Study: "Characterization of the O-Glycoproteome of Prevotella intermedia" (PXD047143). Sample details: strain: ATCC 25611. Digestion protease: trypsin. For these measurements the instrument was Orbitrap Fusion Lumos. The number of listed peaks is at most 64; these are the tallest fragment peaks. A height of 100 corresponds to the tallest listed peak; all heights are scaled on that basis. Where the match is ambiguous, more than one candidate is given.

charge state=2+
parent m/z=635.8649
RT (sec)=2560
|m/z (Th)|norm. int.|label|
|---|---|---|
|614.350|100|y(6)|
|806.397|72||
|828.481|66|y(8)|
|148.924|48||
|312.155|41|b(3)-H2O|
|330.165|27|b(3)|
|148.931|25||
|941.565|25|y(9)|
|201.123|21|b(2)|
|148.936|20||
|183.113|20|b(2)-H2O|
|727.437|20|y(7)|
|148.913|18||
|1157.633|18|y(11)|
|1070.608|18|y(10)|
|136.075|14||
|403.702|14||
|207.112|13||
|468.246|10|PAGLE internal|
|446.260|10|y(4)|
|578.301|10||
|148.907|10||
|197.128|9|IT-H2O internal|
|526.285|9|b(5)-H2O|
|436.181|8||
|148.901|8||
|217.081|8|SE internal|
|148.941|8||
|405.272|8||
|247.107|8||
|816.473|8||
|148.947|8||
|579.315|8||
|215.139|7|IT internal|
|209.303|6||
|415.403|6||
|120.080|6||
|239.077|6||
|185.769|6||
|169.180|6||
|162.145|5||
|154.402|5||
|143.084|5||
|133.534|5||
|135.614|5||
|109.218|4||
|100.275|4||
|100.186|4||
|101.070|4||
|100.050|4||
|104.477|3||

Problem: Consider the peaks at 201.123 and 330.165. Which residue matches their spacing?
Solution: The interval measures 129.042 and matches glutamate (E), residue mass 129.043.

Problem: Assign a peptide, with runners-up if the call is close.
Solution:
1. LSEITLPAGLEK (confident)

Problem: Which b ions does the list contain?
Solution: b2 and b3.